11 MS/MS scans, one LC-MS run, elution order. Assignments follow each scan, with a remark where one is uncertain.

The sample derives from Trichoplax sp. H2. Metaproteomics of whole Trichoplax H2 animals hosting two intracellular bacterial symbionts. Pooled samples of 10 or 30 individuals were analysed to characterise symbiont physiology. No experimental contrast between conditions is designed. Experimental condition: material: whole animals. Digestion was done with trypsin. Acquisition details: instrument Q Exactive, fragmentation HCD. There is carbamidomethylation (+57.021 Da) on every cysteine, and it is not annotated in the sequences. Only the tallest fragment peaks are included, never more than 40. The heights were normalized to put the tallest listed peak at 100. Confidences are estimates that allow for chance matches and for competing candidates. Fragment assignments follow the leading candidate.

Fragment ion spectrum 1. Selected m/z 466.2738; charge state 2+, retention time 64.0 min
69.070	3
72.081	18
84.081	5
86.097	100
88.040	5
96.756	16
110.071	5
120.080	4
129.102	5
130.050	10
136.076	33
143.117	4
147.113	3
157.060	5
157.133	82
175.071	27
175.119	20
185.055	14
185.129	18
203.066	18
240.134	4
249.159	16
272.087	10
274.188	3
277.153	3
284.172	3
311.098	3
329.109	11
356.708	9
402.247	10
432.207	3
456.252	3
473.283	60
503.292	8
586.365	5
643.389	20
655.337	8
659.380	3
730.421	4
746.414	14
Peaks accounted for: 86.10 imm(L/I), 157.13 internal AL-CO, 473.28 y5, 175.07 b2, 643.39 b6, 175.12 y1, 185.13 internal AL, 402.25 y4, 157.06 b2-H2O, 84.08 imm(K-NH3), 456.25 y5-NH3
Best candidate: SSKRALGGR
Certainty: 0.75
Not ruled out: AISGVQTVR with an M+1 precursor (0.10); none of these (0.15)
The fragments do not clearly separate these candidates.

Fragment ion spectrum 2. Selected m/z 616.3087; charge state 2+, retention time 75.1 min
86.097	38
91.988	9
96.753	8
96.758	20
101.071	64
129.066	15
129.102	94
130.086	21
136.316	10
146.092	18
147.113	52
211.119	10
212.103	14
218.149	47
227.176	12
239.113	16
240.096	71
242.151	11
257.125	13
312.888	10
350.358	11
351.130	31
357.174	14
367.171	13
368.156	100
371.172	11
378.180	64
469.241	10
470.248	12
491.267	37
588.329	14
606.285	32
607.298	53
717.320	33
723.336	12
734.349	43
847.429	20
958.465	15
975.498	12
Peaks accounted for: no assignments
Best candidate: none found

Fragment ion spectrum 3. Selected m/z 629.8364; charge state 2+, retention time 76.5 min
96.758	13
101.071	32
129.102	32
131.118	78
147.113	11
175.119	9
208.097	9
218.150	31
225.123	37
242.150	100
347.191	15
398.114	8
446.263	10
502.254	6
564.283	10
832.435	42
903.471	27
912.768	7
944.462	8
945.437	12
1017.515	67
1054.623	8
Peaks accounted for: no assignments
Best candidate: unidentified

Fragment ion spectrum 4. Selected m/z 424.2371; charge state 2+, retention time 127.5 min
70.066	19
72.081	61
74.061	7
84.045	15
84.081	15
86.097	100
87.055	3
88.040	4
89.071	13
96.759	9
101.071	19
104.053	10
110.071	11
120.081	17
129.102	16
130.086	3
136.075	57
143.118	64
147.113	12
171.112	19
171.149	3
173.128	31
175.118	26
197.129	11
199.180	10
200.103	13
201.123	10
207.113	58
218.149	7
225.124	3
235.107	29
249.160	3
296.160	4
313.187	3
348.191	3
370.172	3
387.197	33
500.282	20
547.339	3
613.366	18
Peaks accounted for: 86.10 imm(L/I), 207.11 a2, 136.08 imm(Y), 387.20 y3, 235.11 b2, 175.12 y1, 500.28 y4, 70.07 imm(P), 613.37 y5, 88.04 imm(D), 370.17 y3-NH3, 348.19 b3
Best candidate: AYLLPDR
Certainty: 0.40
Not ruled out: none of these (0.60)

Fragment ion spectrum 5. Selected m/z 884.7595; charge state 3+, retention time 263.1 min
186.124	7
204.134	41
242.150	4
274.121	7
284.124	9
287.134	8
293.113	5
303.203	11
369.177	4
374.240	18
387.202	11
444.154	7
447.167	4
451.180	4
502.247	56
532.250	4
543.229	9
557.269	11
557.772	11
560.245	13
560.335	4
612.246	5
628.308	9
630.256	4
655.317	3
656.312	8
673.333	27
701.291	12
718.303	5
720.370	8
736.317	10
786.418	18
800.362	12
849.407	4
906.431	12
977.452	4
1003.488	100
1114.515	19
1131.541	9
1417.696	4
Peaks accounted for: no assignments
Best candidate: not identified

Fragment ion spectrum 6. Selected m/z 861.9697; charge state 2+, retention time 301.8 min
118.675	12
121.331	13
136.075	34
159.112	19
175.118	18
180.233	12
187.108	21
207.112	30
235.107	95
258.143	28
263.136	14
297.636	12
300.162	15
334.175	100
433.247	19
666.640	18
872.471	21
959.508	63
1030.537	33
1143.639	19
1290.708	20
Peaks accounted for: no assignments
Best candidate: unassigned

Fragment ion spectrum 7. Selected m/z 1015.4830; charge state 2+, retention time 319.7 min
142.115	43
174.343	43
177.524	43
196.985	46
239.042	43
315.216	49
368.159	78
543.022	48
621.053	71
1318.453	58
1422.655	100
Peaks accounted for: no assignments
Best candidate: none found

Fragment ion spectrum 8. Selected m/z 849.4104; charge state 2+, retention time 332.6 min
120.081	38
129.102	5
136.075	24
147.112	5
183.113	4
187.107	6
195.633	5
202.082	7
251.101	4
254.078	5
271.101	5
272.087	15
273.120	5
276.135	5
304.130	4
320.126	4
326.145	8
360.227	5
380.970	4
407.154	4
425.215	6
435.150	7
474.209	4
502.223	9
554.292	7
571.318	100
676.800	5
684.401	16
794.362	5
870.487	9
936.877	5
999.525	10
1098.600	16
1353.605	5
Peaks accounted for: no assignments
Best candidate: unidentified

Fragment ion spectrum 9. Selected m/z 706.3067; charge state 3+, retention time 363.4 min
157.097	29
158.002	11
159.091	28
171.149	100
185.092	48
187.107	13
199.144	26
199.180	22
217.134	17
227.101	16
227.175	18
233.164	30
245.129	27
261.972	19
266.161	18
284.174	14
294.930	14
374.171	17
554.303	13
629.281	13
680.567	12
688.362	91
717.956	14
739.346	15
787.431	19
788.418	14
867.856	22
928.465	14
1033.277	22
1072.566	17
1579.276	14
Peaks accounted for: no assignments
Best candidate: not identified

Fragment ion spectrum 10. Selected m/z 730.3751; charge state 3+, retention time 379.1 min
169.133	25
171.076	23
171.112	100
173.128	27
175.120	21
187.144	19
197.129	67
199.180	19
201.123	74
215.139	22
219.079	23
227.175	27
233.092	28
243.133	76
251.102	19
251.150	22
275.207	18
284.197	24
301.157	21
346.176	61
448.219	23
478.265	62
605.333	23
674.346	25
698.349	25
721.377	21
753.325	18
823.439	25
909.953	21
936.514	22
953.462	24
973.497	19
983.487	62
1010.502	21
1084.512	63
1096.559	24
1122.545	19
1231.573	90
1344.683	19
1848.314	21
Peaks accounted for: no assignments
Best candidate: unknown

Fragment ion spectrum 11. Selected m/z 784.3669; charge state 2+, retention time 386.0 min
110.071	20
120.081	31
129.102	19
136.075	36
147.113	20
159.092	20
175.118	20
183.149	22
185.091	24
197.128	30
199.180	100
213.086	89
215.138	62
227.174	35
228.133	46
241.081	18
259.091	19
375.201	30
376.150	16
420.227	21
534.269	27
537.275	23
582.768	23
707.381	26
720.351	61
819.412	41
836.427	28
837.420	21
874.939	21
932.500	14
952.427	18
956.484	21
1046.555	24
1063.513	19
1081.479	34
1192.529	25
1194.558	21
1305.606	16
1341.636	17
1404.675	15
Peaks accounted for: no assignments
Best candidate: unassigned
Several fragments fit a peptide of similar m/z: ILPDYPYRDDGLLVWNCIK, 3+, precursor 784.07. Ions: 147.11 y1, 227.17 b2, 420.23 y3, 534.27 y4, 720.35 y5, 932.50 y7, 1305.61 b11